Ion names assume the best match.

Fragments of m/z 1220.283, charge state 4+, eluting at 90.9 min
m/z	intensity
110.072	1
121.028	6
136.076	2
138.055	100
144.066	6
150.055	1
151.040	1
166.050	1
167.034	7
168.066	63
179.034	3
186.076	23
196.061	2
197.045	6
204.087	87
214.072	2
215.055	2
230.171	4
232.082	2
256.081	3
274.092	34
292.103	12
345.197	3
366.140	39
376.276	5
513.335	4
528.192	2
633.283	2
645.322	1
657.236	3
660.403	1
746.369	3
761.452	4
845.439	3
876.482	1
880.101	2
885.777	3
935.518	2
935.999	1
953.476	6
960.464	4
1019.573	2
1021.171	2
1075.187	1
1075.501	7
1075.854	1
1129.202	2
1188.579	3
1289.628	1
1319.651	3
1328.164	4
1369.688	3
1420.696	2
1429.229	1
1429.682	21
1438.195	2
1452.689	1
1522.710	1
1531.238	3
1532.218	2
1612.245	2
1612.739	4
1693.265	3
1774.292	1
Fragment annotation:
- y1 +K[TMT6plex], 376.276
- y2 +H, 513.335
- y3 +F, 660.403
- y4 +T, 761.452
- y5 +D, 876.482
- b1 +[TMT6plex]-D, 345.197
- b3 +QC[Carbamidomethyl], 633.283
- b4 +I, 746.369
- b5 +V, 845.439
- b6 +D, 960.464
- b7 +D, 1075.501
- b8 +I, 1188.579
- b9 +T, 1289.628
- b10 +Y, 1452.689
- ox HexNAc fragment, 138.055
- ox HexNAc fragment, 144.066
- ox HexNAc-2H2O, 168.066
- ox HexNAc-H2O, 186.076
- ox HexNAc, 204.087
- ox HexHexNAc, 366.140
- ox Hex2HexNAc, 528.192
- Y0+++, 885.777
- Y1+++, 953.476
- Y2+++, 1021.171
- Y3+++, 1075.187
- Y4+++, 1129.202
- Y0++, 1328.164
- Y2++, 1531.238
- immonium H, 110.072
- immonium Y, 136.076
- tag ion, 230.171
Interpretation: [TMT6plex]-DQC[Carbamidomethyl]IVDDITYNVNDTFHK[TMT6plex], glycosylated (about 2223 Da of glycan, composition uncertain) [0.90]
Measured neutral mass: 4877.103 Da

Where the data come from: Organism(s): Canis lupus. Serum proteomes of dogs were compared across four groups: healthy controls, idiopathic epilepsy with antiepileptic medication, idiopathic epilepsy without medication, and structural epilepsy. Samples were labeled with TMT six-plex and pooled with an internal standard. Conditions of this sample: material: serum. Enzyme used for proteolysis: trypsin. The instrument used was Q Exactive.